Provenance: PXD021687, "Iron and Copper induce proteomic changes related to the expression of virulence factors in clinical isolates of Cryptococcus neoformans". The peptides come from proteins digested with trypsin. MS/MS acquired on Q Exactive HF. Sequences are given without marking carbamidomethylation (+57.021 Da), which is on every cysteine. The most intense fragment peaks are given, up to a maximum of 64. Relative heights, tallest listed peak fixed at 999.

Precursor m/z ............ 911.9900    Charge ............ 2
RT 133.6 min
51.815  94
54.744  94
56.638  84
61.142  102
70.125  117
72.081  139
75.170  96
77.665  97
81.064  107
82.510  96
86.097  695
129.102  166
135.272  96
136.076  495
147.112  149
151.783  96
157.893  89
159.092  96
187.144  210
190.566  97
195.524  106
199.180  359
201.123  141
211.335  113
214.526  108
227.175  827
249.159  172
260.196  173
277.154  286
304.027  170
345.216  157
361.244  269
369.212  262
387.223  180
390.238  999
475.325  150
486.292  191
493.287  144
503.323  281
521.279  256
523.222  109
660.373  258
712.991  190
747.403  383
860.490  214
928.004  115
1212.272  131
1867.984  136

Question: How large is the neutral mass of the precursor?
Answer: Neutral mass: 1821.965 Da; formula: (m/z − 1.00728) × 2.

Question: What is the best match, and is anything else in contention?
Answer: LLYLMDDVISPAMTIK (near certain)

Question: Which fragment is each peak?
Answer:
390.24	b3+
227.18	b2+
86.10	Imm-L/I
136.08	Imm-Y
747.40	y7+
199.18	a2+
277.15	int LY
503.32	b4+
361.24	y3+
369.21	int ISPA
660.37	y6+
521.28	int LYLM
860.49	y8+
260.20	y2+
249.16	int LY-CO
129.10	y1-H2O+
475.33	a4+
147.11	y1+
201.12	int IS
72.08	Imm-V
523.22	int YLMD

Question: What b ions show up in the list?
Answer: b2, b3 and b4.

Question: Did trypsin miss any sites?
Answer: None present.